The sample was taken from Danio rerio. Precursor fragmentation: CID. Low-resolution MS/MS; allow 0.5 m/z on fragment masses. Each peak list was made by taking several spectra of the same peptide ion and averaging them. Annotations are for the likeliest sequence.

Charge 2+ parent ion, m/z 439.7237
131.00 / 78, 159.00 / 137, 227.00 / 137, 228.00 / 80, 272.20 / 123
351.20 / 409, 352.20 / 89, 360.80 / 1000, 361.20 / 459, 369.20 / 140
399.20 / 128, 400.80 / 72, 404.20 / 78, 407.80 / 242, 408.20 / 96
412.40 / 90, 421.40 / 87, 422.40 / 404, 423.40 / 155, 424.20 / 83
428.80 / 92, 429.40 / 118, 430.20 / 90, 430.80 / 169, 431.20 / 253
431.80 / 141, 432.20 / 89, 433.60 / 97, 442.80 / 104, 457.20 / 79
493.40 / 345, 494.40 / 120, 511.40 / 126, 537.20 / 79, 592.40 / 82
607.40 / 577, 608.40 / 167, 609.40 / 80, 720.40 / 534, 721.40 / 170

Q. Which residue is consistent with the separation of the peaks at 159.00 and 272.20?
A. Here the gap is 113.20, a match for leucine or isoleucine (L/I) with its residue mass of 113.08.

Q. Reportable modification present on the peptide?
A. Modified: yes (oxidation on M8).

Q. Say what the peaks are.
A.
a2: 131.00
b2: 159.00
b3: 272.20
y3: 351.20
y3 M+1: 352.20
y7^2: 360.80
b4-NH3: 369.20
y4-H2O: 404.20
y4: 422.40
y4 M+1: 423.40
precursor-H2O^2: 430.80
b5: 457.20
y5: 493.40
y5 M+1: 494.40
b6-NH3: 511.40
y6: 607.40
y6 M+1: 608.40
y7: 720.40
y7 M+1: 721.40

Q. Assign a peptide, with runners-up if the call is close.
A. SALNAAGM(ox)K - 99%

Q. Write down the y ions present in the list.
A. y3, y4, y5, y6 and y7.